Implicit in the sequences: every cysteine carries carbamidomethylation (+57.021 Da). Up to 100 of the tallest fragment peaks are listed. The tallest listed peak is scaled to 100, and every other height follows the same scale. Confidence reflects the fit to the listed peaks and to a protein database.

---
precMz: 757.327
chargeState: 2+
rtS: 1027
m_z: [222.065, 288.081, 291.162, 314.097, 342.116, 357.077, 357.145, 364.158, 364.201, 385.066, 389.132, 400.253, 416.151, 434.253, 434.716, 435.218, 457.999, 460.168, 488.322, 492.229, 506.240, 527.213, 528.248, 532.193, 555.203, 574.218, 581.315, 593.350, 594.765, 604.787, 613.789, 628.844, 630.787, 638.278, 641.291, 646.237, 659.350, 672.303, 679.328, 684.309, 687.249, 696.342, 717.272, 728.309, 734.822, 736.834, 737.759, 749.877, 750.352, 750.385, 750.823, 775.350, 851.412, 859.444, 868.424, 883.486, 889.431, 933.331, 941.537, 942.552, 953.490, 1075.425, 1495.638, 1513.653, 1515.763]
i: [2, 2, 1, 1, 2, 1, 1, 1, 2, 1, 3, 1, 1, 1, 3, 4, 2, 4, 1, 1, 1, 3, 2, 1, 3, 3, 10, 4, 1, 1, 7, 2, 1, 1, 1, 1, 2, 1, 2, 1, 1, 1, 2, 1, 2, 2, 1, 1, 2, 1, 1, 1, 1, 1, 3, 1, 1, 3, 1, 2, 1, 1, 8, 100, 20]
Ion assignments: [(581.315, "y4"), (696.342, "y5 +D"), (868.424, "y7 +AT"), (434.716, "y7^2"), (492.229, "y8^2 +D"), (613.789, "y11^2 +TAA"), (288.081, "b3 +N(+0.98)GD"), (389.132, "b4 +T"), (460.168, "b5 +A"), (646.237, "b7 +AD"), (717.272, "b8 +A"), (933.331, "b10 +TD"), (679.328, "y5-NH3"), (851.412, "y7-NH3"), (604.787, "y11-H2O^2"), (1513.653, "prec")]
Shortlist: {"N(+0.98)GDTAADATDSYRR": 0.90}
Mods: deamidation on N1; Elemental formula: C59H92N20O27; Calculated mass: 1512.6441 Da; Intensity explained: 58%; Bond coverage: 8 of 13; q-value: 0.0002; Taxon: Caulobacter vibrioides; Measured neutral mass: 1512.639 Da; Order not fixed by the main ion series: N1-D3, S11-R14

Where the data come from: Taxonomy: Caulobacter vibrioides NA1000. Digested with trypsin. Tandem mass spectra were obtained on timsTOF Pro.